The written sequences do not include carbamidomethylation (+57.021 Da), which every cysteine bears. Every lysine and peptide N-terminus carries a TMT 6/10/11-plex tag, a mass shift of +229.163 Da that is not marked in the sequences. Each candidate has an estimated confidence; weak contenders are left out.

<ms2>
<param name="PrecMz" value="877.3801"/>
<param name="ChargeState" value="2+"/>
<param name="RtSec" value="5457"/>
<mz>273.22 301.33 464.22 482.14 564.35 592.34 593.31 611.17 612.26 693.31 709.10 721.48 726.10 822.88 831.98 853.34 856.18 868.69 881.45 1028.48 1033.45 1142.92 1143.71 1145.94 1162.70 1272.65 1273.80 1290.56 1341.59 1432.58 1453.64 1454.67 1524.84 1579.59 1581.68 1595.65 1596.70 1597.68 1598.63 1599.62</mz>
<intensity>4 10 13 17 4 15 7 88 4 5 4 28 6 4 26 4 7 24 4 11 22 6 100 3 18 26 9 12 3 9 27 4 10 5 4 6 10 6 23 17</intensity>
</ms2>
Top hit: AYQECFDECFR [99%]
PTMs: only the fixed ones
Elemental formula: C73[13C]4H109N18[15N]O24S2
Calculated monoisotopic mass: 1752.7439 Da
Precursor mass error: +1.0 ppm
Cleavages seen: 10 of 10
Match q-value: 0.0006
Stretches of unproven order: none
Ions assigned:
m/z 482.14: y3
m/z 611.17: y4
m/z 726.10: y5
m/z 1033.45: y7
m/z 1162.70: y8
m/z 1290.56: y9
m/z 1453.64: y10
m/z 301.33: b1
m/z 592.34: b3
m/z 721.48: b4
m/z 881.45: b5
m/z 1028.48: b6
m/z 1143.71: b7
m/z 1272.65: b8
m/z 1432.58: b9
m/z 1579.59: b10
m/z 273.22: a1
m/z 564.35: a3
m/z 693.31: a4
m/z 853.34: a5
m/z 464.22: b2 or y3-H2O
m/z 868.69: precursor-H2O²⁺
m/z 612.26: y4 isotope
m/z 1273.80: b8 isotope
m/z 1454.67: y10 isotope

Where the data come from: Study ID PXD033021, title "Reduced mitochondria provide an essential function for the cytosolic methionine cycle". The origin of the sample is Paratrimastix pyriformis. The sample: material: cells; tmt channels: differential centrifugation subcellular fractions (LOPIT). Proteins were digested with trypsin. Spectra were acquired by CID fragmentation; the instrument was Orbitrap Fusion. Expect fragment mass errors of up to 0.5 m/z.